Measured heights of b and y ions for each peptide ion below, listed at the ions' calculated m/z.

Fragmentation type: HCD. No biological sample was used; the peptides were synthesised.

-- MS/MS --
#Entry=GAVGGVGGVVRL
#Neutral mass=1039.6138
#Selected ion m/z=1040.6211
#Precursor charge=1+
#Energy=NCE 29
(909.526 | 999) "b11"
(813.494 | 126) "y9"
(756.473 | 96) "y8"
(753.425 | 361) "b10"
(699.451 | 84) "y7"
(654.357 | 586) "b9"
(600.383 | 118) "y6"
(555.289 | 318) "b8"
(543.361 | 87) "y5"
(441.246 | 228) "b6"
(387.271 | 97) "y3"
(342.177 | 231) "b5"
(288.203 | 145) "y2"
(285.156 | 50) "b4"

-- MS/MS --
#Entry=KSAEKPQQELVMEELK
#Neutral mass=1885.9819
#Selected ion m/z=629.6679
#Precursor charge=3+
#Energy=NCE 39
(1343.688 | 232) "y11"
(1118.576 | 83) "y9"
(990.518 | 87) "y8"
(861.475 | 108) "y7"
(748.391 | 217) "y6"
(672.347 | 94) "y11^2"
(649.323 | 279) "y5"
(570.306 | 166) "b10^2"
(544.309 | 156) "b5"
(518.282 | 143) "y4"
(513.764 | 96) "b9^2"
(416.214 | 179) "b4"
(389.239 | 111) "y3"
(260.197 | 522) "y2"
(216.134 | 91) "b2"
(147.113 | 999) "y1"

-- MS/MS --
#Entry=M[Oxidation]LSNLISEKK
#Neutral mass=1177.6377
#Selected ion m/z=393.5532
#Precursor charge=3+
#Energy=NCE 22
(918.525 | 3) "y8"
(831.493 | 5) "y7"
(717.451 | 16) "y6"
(688.370 | 5) "b6"
(604.366 | 138) "y5"
(575.286 | 435) "b5"
(516.308 | 111) "y9^2"
(491.282 | 999) "y4"
(462.202 | 138) "b4"
(459.766 | 327) "y8^2"
(416.250 | 31) "y7^2"
(404.250 | 31) "y3"
(359.229 | 24) "y6^2"
(348.159 | 6) "b3"
(302.687 | 90) "y5^2"
(275.208 | 107) "y2"
(261.127 | 45) "b2"
(246.145 | 130) "y4^2"
(202.629 | 3) "y3^2"
(147.113 | 30) "y1"
(138.108 | 20) "y2^2"

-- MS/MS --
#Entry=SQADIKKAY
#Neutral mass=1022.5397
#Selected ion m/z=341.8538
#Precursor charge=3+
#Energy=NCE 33
(737.419 | 40) "y6"
(622.392 | 109) "y5"
(509.308 | 999) "y4"
(404.732 | 150) "y7^2"
(402.162 | 27) "b4"
(381.213 | 613) "y3"
(369.213 | 210) "y6^2"
(311.700 | 501) "y5^2"
(287.135 | 61) "b3"
(255.158 | 14) "y4^2"
(253.118 | 123) "y2"
(216.098 | 380) "b2"
(182.081 | 596) "y1"

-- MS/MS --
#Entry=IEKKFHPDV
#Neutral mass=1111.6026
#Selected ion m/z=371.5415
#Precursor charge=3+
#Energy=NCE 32
(783.451 | 62) "b6"
(742.388 | 166) "y6"
(614.293 | 98) "y5"
(500.267 | 31) "y8^2"
(498.269 | 113) "b8^2"
(467.225 | 94) "y4"
(440.756 | 20) "b7^2"
(435.745 | 78) "y7^2"
(392.229 | 137) "b6^2"
(371.698 | 23) "y6^2"
(330.166 | 999) "y3"
(243.134 | 127) "b2"
(233.113 | 282) "y2"
(118.086 | 250) "y1"

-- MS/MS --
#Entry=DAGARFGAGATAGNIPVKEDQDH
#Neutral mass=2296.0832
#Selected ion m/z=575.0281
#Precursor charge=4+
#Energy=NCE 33
(1251.596 | 10) "y11"
(1080.532 | 28) "y9"
(975.464 | 26) "b11"
(967.448 | 903) "y8"
(892.458 | 10) "b19^2"
(874.417 | 232) "b10"
(870.395 | 85) "y7"
(803.379 | 346) "b9"
(776.374 | 53) "y15^2"
(771.327 | 216) "y6"
(747.863 | 25) "y14^2"
(746.358 | 188) "b8"
(728.026 | 19) "y22^3"
(712.344 | 285) "y13^2"
(704.347 | 450) "y21^3"
(685.340 | 97) "y20^3"
(676.336 | 46) "b21^3"
(675.321 | 148) "b7"
(661.820 | 466) "y12^2"
(643.232 | 198) "y5"
(626.302 | 592) "y11^2"
(618.299 | 80) "b6"
(609.286 | 13) "b14^2"
(597.791 | 39) "y10^2"
(540.770 | 125) "y9^2"
(514.189 | 126) "y4"
(488.236 | 73) "b11^2"
(484.228 | 999) "y8^2"
(475.232 | 97) "y13^3"
(471.231 | 78) "b5"
(437.712 | 44) "b10^2"
(435.701 | 37) "y7^2"
(402.193 | 118) "b9^2"
(399.162 | 118) "y3"
(386.167 | 68) "y6^2"
(373.683 | 45) "b8^2"
(338.164 | 42) "b7^2"
(315.130 | 27) "b4"
(271.104 | 145) "y2"
(244.093 | 141) "b3"
(236.119 | 7) "b5^2"
(187.071 | 667) "b2"
(156.077 | 772) "y1"

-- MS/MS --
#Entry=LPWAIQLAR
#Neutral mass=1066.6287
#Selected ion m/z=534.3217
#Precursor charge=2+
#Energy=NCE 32
(954.552 | 164) "y8"
(857.499 | 935) "y7"
(709.403 | 13) "b6"
(671.420 | 968) "y6"
(600.383 | 365) "y5"
(581.345 | 9) "b5"
(487.299 | 222) "y4"
(477.780 | 999) "y8^2"
(468.261 | 82) "b4"
(429.253 | 45) "y7^2"
(397.223 | 49) "b3"
(359.240 | 60) "y3"
(246.156 | 37) "y2"
(211.144 | 135) "b2"
(175.119 | 72) "y1"

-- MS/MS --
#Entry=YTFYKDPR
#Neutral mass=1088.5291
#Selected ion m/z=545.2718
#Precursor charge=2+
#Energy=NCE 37
(926.473 | 39) "y7"
(825.425 | 141) "y6"
(818.372 | 29) "b6"
(678.357 | 171) "y5"
(575.250 | 3) "b4"
(515.294 | 103) "y4"
(463.740 | 23) "y7^2"
(413.216 | 26) "y6^2"
(412.187 | 21) "b3"
(387.199 | 39) "y3"
(339.682 | 36) "y5^2"
(272.172 | 999) "y2"
(265.118 | 81) "b2"
(258.150 | 14) "y4^2"
(175.119 | 150) "y1"

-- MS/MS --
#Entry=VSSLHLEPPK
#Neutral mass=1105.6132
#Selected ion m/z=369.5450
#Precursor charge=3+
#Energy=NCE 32
(833.488 | 20) "y7"
(766.409 | 11) "b7"
(720.404 | 111) "y6"
(583.345 | 106) "y5"
(524.283 | 4) "b5"
(504.280 | 110) "y9^2"
(470.261 | 61) "y4"
(460.764 | 45) "y8^2"
(417.248 | 48) "y7^2"
(383.708 | 7) "b7^2"
(360.706 | 304) "y6^2"
(341.218 | 999) "y3"
(244.166 | 402) "y2"
(187.108 | 44) "b2"
(147.113 | 105) "y1"

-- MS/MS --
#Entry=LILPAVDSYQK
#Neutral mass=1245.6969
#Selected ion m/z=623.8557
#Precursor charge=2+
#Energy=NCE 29
(1020.536 | 229) "y9"
(907.452 | 868) "y8"
(810.399 | 106) "y7"
(739.362 | 75) "y6"
(640.294 | 59) "y5"
(525.267 | 76) "y4"
(510.772 | 460) "y9^2"
(454.230 | 739) "y8^2"
(340.259 | 152) "b3"
(275.171 | 11) "y2"
(227.175 | 999) "b2"
(147.113 | 122) "y1"